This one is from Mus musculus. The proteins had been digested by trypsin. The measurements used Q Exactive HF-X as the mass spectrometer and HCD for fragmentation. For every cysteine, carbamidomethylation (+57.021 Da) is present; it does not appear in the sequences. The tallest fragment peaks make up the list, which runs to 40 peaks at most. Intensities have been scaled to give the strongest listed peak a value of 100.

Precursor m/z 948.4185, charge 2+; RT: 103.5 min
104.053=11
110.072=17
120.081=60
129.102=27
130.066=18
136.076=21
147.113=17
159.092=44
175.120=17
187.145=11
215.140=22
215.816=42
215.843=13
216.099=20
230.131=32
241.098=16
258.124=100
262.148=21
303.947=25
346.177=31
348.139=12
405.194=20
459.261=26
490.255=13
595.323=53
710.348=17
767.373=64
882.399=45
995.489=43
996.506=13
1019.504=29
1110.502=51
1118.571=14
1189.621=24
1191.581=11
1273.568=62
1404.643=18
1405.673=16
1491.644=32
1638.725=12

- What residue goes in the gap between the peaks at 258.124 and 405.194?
  The gap amounts to 147.070; the matching residue is phenylalanine (F) at residue mass 147.068.

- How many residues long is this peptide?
  Residue count: 16.

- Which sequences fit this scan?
    WAFSMYDLDGN[+0.9840]GYISR, probability 0.99

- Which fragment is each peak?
  - b2, 258.12
- y7, 767.37
- y11, 1273.57
- imm F, 120.08
- y5, 595.32
- y10, 1110.50
- y8, 882.40
- imm W, 159.09
- y9, 995.49
- y13, 1491.64
- a2, 230.13
- y2, 262.15
- imm Y, 136.08
- b3, 405.19
- y1, 175.12
- y6, 710.35
- y14, 1638.73
- imm M, 104.05